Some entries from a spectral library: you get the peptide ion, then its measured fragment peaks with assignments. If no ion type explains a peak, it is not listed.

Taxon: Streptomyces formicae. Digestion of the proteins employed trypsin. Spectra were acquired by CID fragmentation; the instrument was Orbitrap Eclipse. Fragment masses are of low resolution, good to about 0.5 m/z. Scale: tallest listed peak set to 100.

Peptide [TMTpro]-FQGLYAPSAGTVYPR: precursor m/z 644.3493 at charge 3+
272.1	10	y2
375.7	16	b4^2
435.3	30	y3
436.2	6	y3 M+1
465.2	22	y9-18^2
474.3	95	y9^2
509.7	19	y10^2
534.2	6	y4
541.3	7	b7^2
591.3	13	y11^2
609.3	6	a3
611.2	28	b9-18^2
635.5	21	y5
637.4	10	b3
676.4	4	y13^2
692.4	42	y6
693.4	9	y6 M+1
699.3	6	b11^2
740.1	61	b12-18^2 or y14^2
748.8	14	b12^2
750.4	44	b4
751.3	12	b4 M+1
763.5	5	y7
821.4	4	b13-18^2
830.3	11	b13^2
850.4	4	y8
913.5	21	b5
947.5	100	y9
948.4	40	y9 M+1
984.5	81	b6
985.5	19	b6 M+1
1018.4	10	y10
1181.5	5	y11
ID confidence: 99%

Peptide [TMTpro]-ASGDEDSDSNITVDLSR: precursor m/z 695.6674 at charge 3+
262.2	18	y2
375.3	29	y3
376.3	34	b1
490.2	82	y4
491.3	29	y4 M+1
532.2	18	b8-18^2
541.3	12	b8^2
575.7	13	b9-18^2
584.7	21	b9^2
589.3	37	y5
590.3	11	y5 M+1
632.9	15	b10-18^2
635.3	19	b4
641.7	14	b10^2
661.3	10	y12^2
690.4	100	y6
691.3	25	y6 M+1
739.9	15	b12-18^2
749.3	30	b12^2
764.4	18	b5
765.3	11	b5 M+1
789.3	62	b13-18^2
798.3	15	b13^2
803.5	25	y7
804.4	14	y7 M+1
879.3	15	b6
912.3	18	b15^2
917.4	10	y8
956.4	20	b16^2
1081.4	10	b8
ID confidence: 99%

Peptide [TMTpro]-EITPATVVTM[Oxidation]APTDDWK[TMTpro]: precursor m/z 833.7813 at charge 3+
451.3	32	y1
508.8	5	b7^2
533.2	42	y6^2
547.3	5	b2
558.3	26	b8^2
568.8	11	y7^2
599.8	13	b9-18^2
608.9	13	b9^2
637.4	17	y2
642.3	8	y8^2
648.4	11	b3
673.5	87	b10-18^2
682.3	10	b10^2
692.9	16	y9^2
717.8	37	b11^2
742.3	8	y10^2
867.4	6	y4
899.6	5	b6-18
968.4	4	y5
1016.6	21	b7
1017.4	5	b7 M+1
1024.9	17	b16^2
1047.5	12	y6-18
1065.5	100	y6
1066.5	35	y6 M+1
1115.6	28	b8
1116.6	11	b8 M+1
1136.5	29	y7
1137.4	9	y7 M+1
1216.7	8	b9
1363.7	20	b10
1364.7	7	b10 M+1
1384.6	11	y9
1434.8	31	b11
1435.7	12	b11 M+1
ID confidence: 99%

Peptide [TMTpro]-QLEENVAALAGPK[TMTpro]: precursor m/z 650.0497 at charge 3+
395.2	2	y5^2
451.3	14	y1
452.3	4	y1 M+1
509.3	7	b6^2
544.7	24	b7^2
548.4	100	y2
549.4	16	y2 M+1
571.4	2	b8-18^2
580.3	68	b8^2
605.4	94	y3
606.4	14	y3 M+1
636.8	74	b9^2
672.4	88	b10^2
676.4	17	y4
691.9	28	b11-18^2
700.9	97	b11^2
1017.6	2	b6
1088.5	3	b7
1159.5	3	b8
1160.5	2	b8 M+1
ID confidence: 99%

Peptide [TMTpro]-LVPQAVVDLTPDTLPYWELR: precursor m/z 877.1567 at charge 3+
407.2	20	b5^2
417.3	6	y3
418.4	4	b1
456.8	36	b6^2
506.3	21	b7^2
517.4	25	b2
518.4	8	b2 M+1
563.9	17	b8^2
620.4	28	b9^2
645.8	12	y10^2
661.9	7	b10-18^2
671.0	100	b10^2
696.0	4	y11^2
742.5	4	b4
813.5	8	b5
814.5	4	b5 M+1
827.5	6	b13^2
863.5	54	y6
864.5	34	y6 M+1
912.6	10	b6
913.6	6	b6 M+1
976.5	7	y7
1011.7	7	b7
1012.6	5	b7 M+1
1126.7	10	b8
1127.7	8	b8 M+1
1239.8	11	b9
1240.8	10	b9 M+1
1272.7	3	y10-17
1289.7	92	y10
1340.8	25	b10
1341.8	23	b10 M+1
1390.7	9	y11
ID confidence: 99%